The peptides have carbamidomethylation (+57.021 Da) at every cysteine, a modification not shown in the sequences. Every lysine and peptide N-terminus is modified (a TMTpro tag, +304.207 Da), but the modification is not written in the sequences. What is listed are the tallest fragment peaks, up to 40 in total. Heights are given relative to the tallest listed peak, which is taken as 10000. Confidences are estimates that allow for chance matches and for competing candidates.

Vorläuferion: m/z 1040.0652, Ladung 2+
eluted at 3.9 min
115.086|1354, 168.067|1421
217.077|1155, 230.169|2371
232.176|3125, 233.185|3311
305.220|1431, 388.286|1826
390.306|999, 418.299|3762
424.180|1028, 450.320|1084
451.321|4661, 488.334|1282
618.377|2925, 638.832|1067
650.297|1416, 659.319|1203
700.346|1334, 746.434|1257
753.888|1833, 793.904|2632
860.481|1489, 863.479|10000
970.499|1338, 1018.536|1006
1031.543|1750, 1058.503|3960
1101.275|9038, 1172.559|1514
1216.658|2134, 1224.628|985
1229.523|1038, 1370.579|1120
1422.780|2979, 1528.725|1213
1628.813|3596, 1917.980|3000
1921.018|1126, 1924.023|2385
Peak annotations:
y1 451.321
y5 863.479
b1 418.299
b3 618.377
b5 746.434
b6 860.481
b10 1216.658
b14 1628.813
a1 390.306
parent-NH3++ 1031.543
Possible peptides: {"IAEGANGPTTPEADK": "moderate"}
Neutral mass: 2078.116 Da

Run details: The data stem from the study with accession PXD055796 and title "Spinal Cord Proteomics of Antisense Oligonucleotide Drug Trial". Taxonomy: Homo sapiens. The proteins were cleaved with trypsin. Data were collected with HCD fragmentation on Orbitrap Astral.